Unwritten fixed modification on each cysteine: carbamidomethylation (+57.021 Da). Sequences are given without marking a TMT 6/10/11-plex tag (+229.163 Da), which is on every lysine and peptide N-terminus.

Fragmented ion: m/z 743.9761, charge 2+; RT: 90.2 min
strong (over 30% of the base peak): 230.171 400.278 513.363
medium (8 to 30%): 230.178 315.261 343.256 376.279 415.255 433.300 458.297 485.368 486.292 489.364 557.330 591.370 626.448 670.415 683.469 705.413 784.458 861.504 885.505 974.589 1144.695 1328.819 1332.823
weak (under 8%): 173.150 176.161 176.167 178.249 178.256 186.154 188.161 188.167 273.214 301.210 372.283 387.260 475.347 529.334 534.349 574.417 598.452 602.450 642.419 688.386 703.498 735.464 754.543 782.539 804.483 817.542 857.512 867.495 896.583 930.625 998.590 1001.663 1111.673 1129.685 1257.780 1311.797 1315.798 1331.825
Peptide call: IGIIGVNGTGK [99%]
Monoisotopic mass: 1485.9285 Da
Mass error: +6.2 ppm
Bonds covered: 10 of 10
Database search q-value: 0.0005
Protein match: ABC transporter related (Dhaf_3220, B8G1I7)
Location: 32-42
Order not shown by the fragments: none
Identified fragments: 230.171 -> whole tag | 315.261 -> a1 | 343.256 -> b1 | 372.283 -> a2 | 376.279 -> y1 | 400.278 -> b2 | 433.300 -> y2 | 485.368 -> a3 | 513.363 -> b3 | 534.349 -> y3 | 591.370 -> y4 | 598.452 -> a4 | 626.448 -> b4 | 683.469 -> b5 | 688.386 -> y5-NH3 | 705.413 -> y5 | 735.464 -> precursor-NH3^2 | 754.543 -> a6 | 782.539 -> b6 | 804.483 -> y6 | 861.504 -> y7 | 896.583 -> b7 | 974.589 -> y8 | 1111.673 -> b10 | 1144.695 -> y10

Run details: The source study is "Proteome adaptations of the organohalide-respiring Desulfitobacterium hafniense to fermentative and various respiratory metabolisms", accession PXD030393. The biological material was derived from Desulfitobacterium hafniense DCB-2. Conditions of this sample: strain: DCB-2; material: cells; extract: OFF-Gel peptide fraction; fraction: 12. Proteolysis was carried out with trypsin. Acquired on Orbitrap Fusion Lumos with HCD.